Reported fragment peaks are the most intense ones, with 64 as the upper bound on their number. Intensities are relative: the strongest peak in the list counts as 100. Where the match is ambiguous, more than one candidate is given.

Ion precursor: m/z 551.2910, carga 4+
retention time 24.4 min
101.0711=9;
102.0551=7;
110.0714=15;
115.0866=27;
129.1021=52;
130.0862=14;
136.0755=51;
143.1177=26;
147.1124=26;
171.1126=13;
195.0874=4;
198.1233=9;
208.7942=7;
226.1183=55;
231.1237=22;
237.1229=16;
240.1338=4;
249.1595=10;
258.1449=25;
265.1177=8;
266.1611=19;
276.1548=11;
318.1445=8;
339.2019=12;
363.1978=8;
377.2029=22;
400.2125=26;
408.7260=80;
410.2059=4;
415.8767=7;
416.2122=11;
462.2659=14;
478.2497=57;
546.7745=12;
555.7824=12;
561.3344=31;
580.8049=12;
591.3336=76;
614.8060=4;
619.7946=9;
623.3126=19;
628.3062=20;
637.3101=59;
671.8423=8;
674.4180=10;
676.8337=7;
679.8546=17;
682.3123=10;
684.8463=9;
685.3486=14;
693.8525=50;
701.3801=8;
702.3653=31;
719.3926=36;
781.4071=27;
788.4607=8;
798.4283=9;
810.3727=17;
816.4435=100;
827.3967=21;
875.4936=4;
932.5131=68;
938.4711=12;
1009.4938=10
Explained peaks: 101.07: immonium Q; 102.06: immonium E; 110.07: immonium H; 129.10: y1-H2O; 130.09: y1-NH3; 136.08: immonium Y; 147.11: y1; 195.09: internal HG; 198.12: internal PQ-CO; 226.12: internal PQ; 237.12: internal TY-CO; 258.14: y2-H2O; 265.12: internal TY; 266.16: b2; 276.15: y2; 339.20: internal LPQ; 377.20: y3; 400.21: y7-NH3 2+; 408.73: y7 2+; 478.25: y4; 546.77: b10-H2O 2+; 555.78: b10 2+; 591.33: y5; 628.31: b11-H2O 2+; 637.31: b11 2+; 682.31: b6; 684.85: b12-H2O 2+; 685.35: b12-H2O 2+ isotope; 693.85: b12 2+; 701.38: y6-H2O; 702.37: y6-NH3; 719.39: y6; 798.43: y7-H2O; 810.37: b7; 816.44: y7; 938.47: b8
Match: KHGTEEQKATYLPQLTTEK
Match probability: 0.99
Modifications: none | Molecular formula: C96H156N26O33 | Calculated monoisotopic mass: 2201.1328 Da | Precursor error: +0.9 ppm | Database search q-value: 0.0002 | From protein: Short/branched chain specific acyl-CoA dehydrogenase, mitochondrial (ACADSB, P45954) | Residues: 152-170 | Species: Homo sapiens | Measured neutral mass: 2201.135 Da | Order not shown by the fragments: K1-H2, G3-E6, A9-T10

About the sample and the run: Material from Homo sapiens was analysed. Experimental condition: material: right atrium biopsy; clinical group: mitral valve regurgitation; fraction: 11. Protein digestion was performed with trypsin. The measurements used Q Exactive as the mass spectrometer and HCD for fragmentation.